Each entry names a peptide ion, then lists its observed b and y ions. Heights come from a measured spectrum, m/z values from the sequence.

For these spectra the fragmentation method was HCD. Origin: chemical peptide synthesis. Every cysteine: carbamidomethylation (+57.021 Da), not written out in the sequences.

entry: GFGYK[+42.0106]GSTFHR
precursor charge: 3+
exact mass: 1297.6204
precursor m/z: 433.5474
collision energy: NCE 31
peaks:
704.347 <999> = y6+, 437.730 <300> = y7++, 874.453 <280> = y7+, 175.119 <200> = y1+
647.326 <200> = y5+, 312.178 <170> = y2+, 459.246 <170> = y3+, 560.294 <150> = y4+
205.097 <130> = b2+, 547.773 <70> = y9++, 519.262 <50> = y8++, 262.119 <40> = b3+
352.677 <40> = y6++, 280.651 <30> = y4++, 230.127 <10> = y3++, 324.167 <10> = y5++

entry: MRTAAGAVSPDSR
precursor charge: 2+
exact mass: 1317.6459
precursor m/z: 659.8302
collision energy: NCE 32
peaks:
660.331 <999> = y6+, 262.151 <340> = y2+, 659.329 <260> = b7+, 1057.510 <250> = b11+
588.292 <30> = b6+, 845.430 <30> = b9+, 175.119 <20> = y1+, 288.149 <20> = b2+
758.398 <20> = b8+, 788.390 <20> = y8+, 859.427 <20> = y9+, 930.464 <20> = y10+
1031.512 <20> = y11+, 474.231 <10> = y4+, 561.263 <10> = y5+

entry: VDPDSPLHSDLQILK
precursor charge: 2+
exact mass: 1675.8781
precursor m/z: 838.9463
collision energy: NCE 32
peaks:
731.899 <999> = y13++, 625.859 <330> = y11++, 260.197 <240> = y2+, 1163.678 <240> = y10+
953.541 <200> = y8+, 816.483 <190> = y7+, 147.113 <180> = y1+, 582.343 <160> = y10++
1304.612 <120> = b12+, 614.424 <100> = y5+, 789.412 <100> = y14++, 477.274 <90> = y8++
373.281 <80> = y3+, 652.810 <70> = b12++, 215.103 <60> = b2+, 683.372 <60> = y12++
1066.625 <60> = y9+, 1250.710 <60> = y11+, 1417.696 <60> = b13+, 1462.790 <60> = y13+
861.410 <50> = b8+, 514.214 <40> = b5+, 729.451 <40> = y6+, 1063.469 <40> = b10+
1176.553 <40> = b11+, 1365.737 <40> = y12+, 501.340 <30> = y4+, 533.816 <20> = y9++
1530.780 <20> = b14+, 948.442 <10> = b9+

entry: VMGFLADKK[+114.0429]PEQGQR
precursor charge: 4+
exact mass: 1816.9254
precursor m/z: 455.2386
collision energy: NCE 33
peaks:
714.353 <999> = y6+, 635.829 <509> = y10++, 692.371 <330> = y11++, 600.310 <230> = y9++
488.258 <190> = y4+, 794.416 <190> = y13++, 956.491 <160> = y7+, 360.199 <150> = y3+
542.797 <150> = y8++, 765.905 <80> = y12++, 175.119 <70> = y1+, 231.116 <60> = b2+
357.680 <60> = y6++, 478.749 <60> = y7++, 288.138 <50> = b3+, 617.300 <50> = y5+
1084.586 <30> = y8+, 435.206 <20> = b4+, 461.916 <20> = y11+++, 548.290 <20> = b5+
1199.613 <20> = y9+, 1270.650 <20> = y10+, 303.178 <10> = y2+, 424.221 <10> = y10+++
619.327 <10> = b6+

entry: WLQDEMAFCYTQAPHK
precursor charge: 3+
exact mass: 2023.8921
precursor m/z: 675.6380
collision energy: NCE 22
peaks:
863.372 <999> = y14++, 799.342 <280> = y13++, 919.914 <250> = y15++, 300.171 <240> = b2+
677.308 <180> = y11++, 576.269 <160> = y9++, 844.431 <160> = y7+, 1004.462 <150> = y8+
681.368 <140> = y6+, 452.262 <100> = y4+, 611.787 <100> = y10++, 381.224 <90> = y3+
874.376 <80> = b7+, 502.735 <70> = y8++, 580.320 <70> = y5+, 147.113 <60> = y1+
428.229 <60> = b3+, 803.339 <60> = b6+, 1151.530 <60> = y9+, 672.299 <30> = b5+
741.829 <30> = y12++, 422.719 <20> = y7++, 543.256 <20> = b4+

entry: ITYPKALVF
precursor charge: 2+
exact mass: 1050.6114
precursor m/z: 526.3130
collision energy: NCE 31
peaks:
166.086 <999> = y1+, 674.424 <929> = y6+, 837.487 <500> = y7+, 215.139 <480> = b2+
787.471 <480> = b7+, 938.535 <180> = y8+, 886.540 <150> = b8+, 265.155 <140> = y2+
577.371 <90> = y5+, 419.247 <30> = y7++, 337.715 <20> = y6++, 475.255 <20> = b4+
603.350 <20> = b5+

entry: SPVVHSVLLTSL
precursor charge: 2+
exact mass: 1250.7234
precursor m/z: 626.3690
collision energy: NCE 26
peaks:
219.134 <999> = y2+, 819.472 <959> = b8+, 932.556 <959> = b9+, 1033.604 <410> = b10+
320.182 <370> = y3+, 132.102 <300> = y1+, 706.388 <260> = b7+, 284.160 <250> = b3+
466.782 <210> = b9++, 410.240 <170> = b8++, 517.306 <170> = b10++, 607.320 <130> = b6+
520.288 <120> = b5+

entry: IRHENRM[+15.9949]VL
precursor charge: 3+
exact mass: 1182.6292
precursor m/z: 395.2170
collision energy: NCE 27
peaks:
477.240 <999> = b7++, 132.102 <610> = y1+, 526.775 <610> = b8++, 403.723 <506> = b6++
535.780 <493> = y8++, 407.251 <363> = b3+, 648.350 <234> = y5+, 270.192 <221> = b2+
777.392 <208> = y6+, 268.651 <182> = b4++, 457.729 <156> = y7++, 204.129 <130> = b3++
231.170 <78> = y2+, 534.307 <65> = y4+

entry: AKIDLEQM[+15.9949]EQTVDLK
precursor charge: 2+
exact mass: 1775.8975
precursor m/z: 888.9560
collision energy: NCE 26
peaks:
260.197 <999> = y2+, 1517.715 <714> = b13+, 375.224 <571> = y3+, 200.139 <428> = b2+
428.250 <428> = b4+, 1464.689 <428> = y12+, 147.113 <285> = y1+, 541.334 <285> = b5+
575.340 <285> = y5+, 670.377 <285> = b6+, 759.361 <285> = b13++, 1107.535 <285> = y9+
1236.578 <285> = y10+, 1349.662 <285> = y11+, 1402.688 <285> = b12+, 1577.773 <285> = y13+
313.223 <143> = b3+, 789.390 <143> = y13++, 832.441 <143> = y7+, 979.477 <143> = y8+
1202.572 <143> = b10+, 1630.799 <143> = b14+